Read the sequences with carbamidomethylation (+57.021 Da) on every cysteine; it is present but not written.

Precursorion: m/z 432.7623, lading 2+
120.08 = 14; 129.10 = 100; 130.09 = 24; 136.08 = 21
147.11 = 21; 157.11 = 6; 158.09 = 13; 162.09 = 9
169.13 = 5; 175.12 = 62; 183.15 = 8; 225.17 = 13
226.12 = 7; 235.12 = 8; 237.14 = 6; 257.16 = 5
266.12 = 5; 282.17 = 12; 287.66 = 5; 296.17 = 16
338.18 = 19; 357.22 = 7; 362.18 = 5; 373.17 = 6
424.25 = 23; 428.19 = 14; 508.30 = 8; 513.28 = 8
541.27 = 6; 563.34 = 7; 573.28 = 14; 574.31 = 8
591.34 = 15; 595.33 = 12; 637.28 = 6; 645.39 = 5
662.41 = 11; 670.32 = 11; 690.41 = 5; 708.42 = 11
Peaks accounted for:
175.12  y1 +R
508.30  y4 +PHV
595.33  y5 +S
708.42  y6 +L
357.22  b3 +RLS
591.34  b5 +PH
296.17  b5^2
690.41  b6 +V
157.11  y1-H2O
158.09  y1-NH3
257.16  y2-NH3
574.31  b5-NH3
287.66  b5-NH3^2
563.34  a5
662.41  a6
424.25  p-NH3^2
Top candidate: RLSPHVR [secure]
Molecular formula: C37H65N15O9
Theoretical neutral mass: 863.5090 Da
Error: +1.2 ppm
Matched intensity: 38%
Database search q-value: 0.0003
Taxon: Treponema denticola
Precursor neutral mass: 863.510 Da
Order taken from the database: P4-H5

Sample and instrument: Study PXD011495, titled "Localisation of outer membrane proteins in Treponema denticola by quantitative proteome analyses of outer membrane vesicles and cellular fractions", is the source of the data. Sampled organism(s): Treponema denticola ATCC 35405. Sample conditions: strain: ATCC 35405. The peptides result from digestion with trypsin. The instrument in this experiment was Q Exactive; ions were fragmented by HCD.